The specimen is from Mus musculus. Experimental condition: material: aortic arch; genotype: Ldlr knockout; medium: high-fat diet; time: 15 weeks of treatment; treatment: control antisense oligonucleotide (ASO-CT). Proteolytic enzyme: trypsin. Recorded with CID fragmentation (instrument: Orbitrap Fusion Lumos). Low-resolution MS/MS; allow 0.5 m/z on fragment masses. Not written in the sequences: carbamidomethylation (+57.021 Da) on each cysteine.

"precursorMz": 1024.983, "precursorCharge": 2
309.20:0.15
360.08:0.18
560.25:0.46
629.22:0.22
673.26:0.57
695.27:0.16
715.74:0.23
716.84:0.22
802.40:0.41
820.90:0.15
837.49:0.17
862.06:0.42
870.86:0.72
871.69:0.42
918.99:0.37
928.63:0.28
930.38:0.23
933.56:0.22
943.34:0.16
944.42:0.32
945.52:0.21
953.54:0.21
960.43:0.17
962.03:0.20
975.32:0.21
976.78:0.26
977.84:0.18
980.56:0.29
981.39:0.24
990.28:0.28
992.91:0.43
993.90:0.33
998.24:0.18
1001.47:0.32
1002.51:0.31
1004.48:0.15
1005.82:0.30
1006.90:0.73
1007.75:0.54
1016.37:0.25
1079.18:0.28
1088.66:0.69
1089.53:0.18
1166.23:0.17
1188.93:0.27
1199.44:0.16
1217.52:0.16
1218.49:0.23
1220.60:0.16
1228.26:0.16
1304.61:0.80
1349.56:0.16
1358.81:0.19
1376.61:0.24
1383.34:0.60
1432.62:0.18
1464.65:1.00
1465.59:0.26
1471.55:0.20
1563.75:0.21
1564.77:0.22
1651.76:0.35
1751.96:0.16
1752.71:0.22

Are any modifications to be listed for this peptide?
The answer is no.

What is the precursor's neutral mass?
Neutral mass: 2047.951 Da; formula: (m/z − 1.00728) × 2.

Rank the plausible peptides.
PTVTSVCSESAQELAEGQR, secure

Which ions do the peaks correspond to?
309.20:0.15 [unknown]
360.08:0.18 [y3]
560.25:0.46 [y5]
629.22:0.22 [unknown]
673.26:0.57 [y6]
695.27:0.16 [unknown]
715.74:0.23 [unknown]
716.84:0.22 [unknown]
802.40:0.41 [y7]
820.90:0.15 [unknown]
837.49:0.17 [unknown]
862.06:0.42 [unknown]
870.86:0.72 [unknown]
871.69:0.42 [unknown]
918.99:0.37 [unknown]
928.63:0.28 [unknown]
930.38:0.23 [y8]
933.56:0.22 [unknown]
943.34:0.16 [b9-18]
944.42:0.32 [unknown]
945.52:0.21 [unknown]
953.54:0.21 [unknown]
960.43:0.17 [unknown]
962.03:0.20 [unknown]
975.32:0.21 [unknown]
976.78:0.26 [y18^2+]
977.84:0.18 [unknown]
980.56:0.29 [unknown]
981.39:0.24 [unknown]
990.28:0.28 [unknown]
992.91:0.43 [unknown]
993.90:0.33 [unknown]
998.24:0.18 [unknown]
1001.47:0.32 [y9]
1002.51:0.31 [unknown]
1004.48:0.15 [unknown]
1005.82:0.30 [unknown]
1006.90:0.73 [unknown]
1007.75:0.54 [unknown]
1016.37:0.25 [unknown]
1079.18:0.28 [unknown]
1088.66:0.69 [y10]
1089.53:0.18 [y10 M+1]
1166.23:0.17 [unknown]
1188.93:0.27 [unknown]
1199.44:0.16 [unknown]
1217.52:0.16 [y11]
1218.49:0.23 [unknown]
1220.60:0.16 [unknown]
1228.26:0.16 [unknown]
1304.61:0.80 [y12]
1349.56:0.16 [unknown]
1358.81:0.19 [unknown]
1376.61:0.24 [b13]
1383.34:0.60 [unknown]
1432.62:0.18 [unknown]
1464.65:1.00 [y13]
1465.59:0.26 [y13 M+1]
1471.55:0.20 [unknown]
1563.75:0.21 [y14]
1564.77:0.22 [y14 M+1]
1651.76:0.35 [unknown]
1751.96:0.16 [unknown]
1752.71:0.22 [unknown]